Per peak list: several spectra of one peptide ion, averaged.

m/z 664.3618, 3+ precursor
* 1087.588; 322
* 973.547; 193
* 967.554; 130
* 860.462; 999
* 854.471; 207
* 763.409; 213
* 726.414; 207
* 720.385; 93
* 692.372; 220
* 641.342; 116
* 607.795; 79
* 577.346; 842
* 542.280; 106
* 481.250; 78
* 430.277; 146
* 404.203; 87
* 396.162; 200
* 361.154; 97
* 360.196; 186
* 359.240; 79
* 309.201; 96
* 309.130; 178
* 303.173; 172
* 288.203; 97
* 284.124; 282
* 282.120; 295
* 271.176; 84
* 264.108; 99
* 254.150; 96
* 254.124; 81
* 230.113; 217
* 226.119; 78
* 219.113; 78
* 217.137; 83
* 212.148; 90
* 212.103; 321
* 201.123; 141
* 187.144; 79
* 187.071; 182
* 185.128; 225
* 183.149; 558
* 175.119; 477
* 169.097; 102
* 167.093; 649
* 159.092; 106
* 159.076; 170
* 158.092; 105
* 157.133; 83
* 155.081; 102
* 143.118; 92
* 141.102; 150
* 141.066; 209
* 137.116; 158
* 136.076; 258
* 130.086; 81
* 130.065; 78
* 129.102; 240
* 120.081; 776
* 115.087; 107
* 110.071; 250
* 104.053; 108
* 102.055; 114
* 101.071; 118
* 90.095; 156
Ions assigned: 175.119 y1 | 288.203 y2 | 359.240 y3 | 430.277 y4 | 577.346 y5 | 692.372 y6 | 763.409 y7 | 860.462 y8 | 973.547 y9 | 1087.588 y10 | 641.342 y11(2+) | 187.071 b2 | 158.092 y1-NH3 | 271.176 y2-NH3 | 159.076 a2 | 141.102 PA-CO internal | 157.133 AL-CO internal | 169.097 PA internal | 185.128 AL internal | 201.123 LS internal | 219.113 FA internal | 254.124 SH(+57.02)-CO internal | 264.108 SH(+57.02)-H2O internal | 282.120 SH(+57.02) internal | 284.124 PAD internal | 309.130 H(+57.02)N internal | 396.162 SH(+57.02)N internal | 110.071 imm(H) | 120.081 imm(F)
Peptide call: ADLPLLSH(+57.02)NLPADFAALR (very strong)
Chemical formula: C90H143N25O26 | Theoretical neutral mass: 1990.0636 Da | Share of listed intensity explained: 56% | Bond coverage: 12 of 17 | Order taken from the database: A1-D2, L3-S7

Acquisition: The sample under study is from Escherichia coli. Fragmentation by HCD.